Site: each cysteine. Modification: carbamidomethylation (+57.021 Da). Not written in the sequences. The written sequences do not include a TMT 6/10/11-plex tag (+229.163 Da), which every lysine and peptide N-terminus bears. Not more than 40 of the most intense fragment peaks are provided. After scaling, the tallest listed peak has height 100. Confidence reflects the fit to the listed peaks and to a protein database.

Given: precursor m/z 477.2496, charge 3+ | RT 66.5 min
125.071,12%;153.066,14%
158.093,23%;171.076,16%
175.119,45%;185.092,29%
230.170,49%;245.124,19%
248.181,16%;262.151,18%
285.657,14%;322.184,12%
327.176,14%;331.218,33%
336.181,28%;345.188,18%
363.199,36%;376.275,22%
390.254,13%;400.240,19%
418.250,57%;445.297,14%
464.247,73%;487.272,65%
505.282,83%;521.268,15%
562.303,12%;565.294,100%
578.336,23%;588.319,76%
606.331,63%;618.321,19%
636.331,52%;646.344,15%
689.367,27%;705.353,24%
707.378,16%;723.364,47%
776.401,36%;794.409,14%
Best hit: TSSTTSATTTSR (prob. 99%)
Calculated monoisotopic mass: 1428.7259 Da | Share of listed intensity explained: 82% | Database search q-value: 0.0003 | Protein match: Mucin-5AC (MUC5AC, P98088) | Protein positions: 2377-2388 | Neutral mass: 1428.727 Da | Order not shown by the fragments: none
Fragment assignments:
m/z 565.29: y5
m/z 505.28: b3
m/z 588.32: b4-H2O
m/z 464.25: y4
m/z 487.27: b3-H2O
m/z 606.33: b4
m/z 418.25: b2
m/z 636.33: y6
m/z 230.17: intact tag
m/z 723.36: y7
m/z 175.12: y1
m/z 363.20: y3
m/z 776.40: b6-H2O
m/z 331.22: b1
m/z 689.37: b5-H2O
m/z 705.35: y7-H2O
m/z 158.09: y1-NH3
m/z 578.34: a4
m/z 245.12: y2-NH3
m/z 618.32: y6-H2O
m/z 400.24: b2-H2O
m/z 345.19: y3-H2O
m/z 262.15: y2
m/z 707.38: b5
m/z 794.41: b6
m/z 390.25: a2

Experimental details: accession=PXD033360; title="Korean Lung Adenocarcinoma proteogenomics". In terms of species, the sample is from Homo sapiens. Cryo-pulverized tissue lysed in 8 M urea, reduced, alkylated, LysC/trypsin digested, TMT 10-plex labelled, high-pH reversed-phase fractionated (24 fractions), nanoLC C18 50 cm, 180 min gradient, Q Exactive DDA HCD. Proteolysis was carried out with trypsin. Fragmentation by HCD; spectra measured on Q Exactive.